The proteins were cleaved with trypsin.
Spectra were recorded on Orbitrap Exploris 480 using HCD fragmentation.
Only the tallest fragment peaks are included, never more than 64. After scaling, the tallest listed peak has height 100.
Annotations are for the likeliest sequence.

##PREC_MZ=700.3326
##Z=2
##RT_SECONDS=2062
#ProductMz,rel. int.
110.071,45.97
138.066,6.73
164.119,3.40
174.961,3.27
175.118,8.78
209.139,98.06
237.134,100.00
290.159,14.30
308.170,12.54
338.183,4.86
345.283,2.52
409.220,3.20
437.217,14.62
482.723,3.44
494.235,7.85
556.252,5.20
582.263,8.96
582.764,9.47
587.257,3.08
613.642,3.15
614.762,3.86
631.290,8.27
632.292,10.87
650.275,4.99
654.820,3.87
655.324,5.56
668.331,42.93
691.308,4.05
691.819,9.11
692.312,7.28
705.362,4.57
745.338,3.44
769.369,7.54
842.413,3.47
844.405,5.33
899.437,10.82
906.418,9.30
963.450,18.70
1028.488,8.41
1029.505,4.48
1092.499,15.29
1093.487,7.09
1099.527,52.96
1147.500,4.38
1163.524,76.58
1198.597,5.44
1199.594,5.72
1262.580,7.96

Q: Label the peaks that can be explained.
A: 175.118 (y1+); 338.183 (y2+); 556.252 (y4+); 655.324 (y5+); 769.369 (y6+); 906.418 (y7+); 963.450 (y8+); 1092.499 (y9+); 1163.524 (y10+); 582.263 (y10++); 1262.580 (y11+); 237.134 (b2+); 308.170 (b3+); 437.217 (b4+); 494.235 (b5+); 631.290 (b6+); 745.338 (b7+); 844.405 (b8+); 705.362 (y6-CH4SO+); 1028.488 (y9-CH4SO+); 1099.527 (y10-CH4SO+); 1198.597 (y11-CH4SO+); 290.159 (b3-H2O+); 209.139 (a2+); 409.220 (a4+); 668.331 (precursor-CH4SO++); 691.819 (precursor-NH3++); 110.071 (imm(H)); 582.764 (y10++ isotope); 1199.594 (y11-CH4SO+ isotope)

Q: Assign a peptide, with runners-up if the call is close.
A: HVAEGHNVAM[+15.9949]YR
Conf.: 99%

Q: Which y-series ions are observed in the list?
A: y1, y2, y4, y5, y6, y7, y8, y9, y10 and y11.

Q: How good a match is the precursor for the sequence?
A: Compared with the calculated m/z (700.3304), the error amounts to +3.1 ppm.